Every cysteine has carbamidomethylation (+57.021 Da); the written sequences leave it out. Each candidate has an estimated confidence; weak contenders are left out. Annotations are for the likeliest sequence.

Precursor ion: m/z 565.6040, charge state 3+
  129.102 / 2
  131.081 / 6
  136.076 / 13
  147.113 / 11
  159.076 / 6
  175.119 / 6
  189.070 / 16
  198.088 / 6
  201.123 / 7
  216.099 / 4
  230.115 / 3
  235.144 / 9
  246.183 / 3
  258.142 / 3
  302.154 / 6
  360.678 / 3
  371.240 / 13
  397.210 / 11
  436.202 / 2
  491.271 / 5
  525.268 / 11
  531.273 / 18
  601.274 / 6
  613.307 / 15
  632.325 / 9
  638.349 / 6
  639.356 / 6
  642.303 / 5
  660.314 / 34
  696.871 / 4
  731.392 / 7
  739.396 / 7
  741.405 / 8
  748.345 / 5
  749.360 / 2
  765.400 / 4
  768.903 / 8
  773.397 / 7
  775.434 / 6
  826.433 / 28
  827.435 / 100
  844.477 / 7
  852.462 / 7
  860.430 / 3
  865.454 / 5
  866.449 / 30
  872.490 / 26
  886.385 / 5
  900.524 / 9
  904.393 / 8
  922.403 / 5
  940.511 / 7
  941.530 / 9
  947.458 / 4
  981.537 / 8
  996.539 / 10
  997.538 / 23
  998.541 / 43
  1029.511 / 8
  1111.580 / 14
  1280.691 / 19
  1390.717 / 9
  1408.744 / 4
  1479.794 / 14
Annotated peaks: [(175.119, "y1"), (371.240, "y3"), (531.273, "y4"), (660.314, "y5"), (773.397, "y6"), (860.430, "y7"), (947.458, "y8"), (601.274, "b5"), (748.345, "b6"), (922.403, "b8"), (642.303, "y5-18"), (904.393, "b8-18"), (136.076, "Y immonium")]
Best hit: TAQHYFSSIECPVR
Conf.: confident, 99%
Modifications: only the fixed ones; Chemical formula: C74H111N21O23S; Monoisotopic mass: 1693.7882 Da; Precursor mass error: +1.1 ppm; Intensity explained: 18%; Bond coverage: 8 of 13; Measured neutral mass: 1693.790 Da

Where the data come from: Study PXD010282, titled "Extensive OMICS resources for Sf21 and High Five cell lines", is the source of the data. Species in the dataset: Spodoptera frugiperda and Trichoplusia ni. Sample details: strain: High Five; material: cells; extract: tryptic peptides, high pH reversed-phase prefractionated; method: MaxQuant Andromeda peak list, HCD FTMS. Digestion enzyme: trypsin. Fragments with a clear isotope pattern were recalculated as singly charged ions.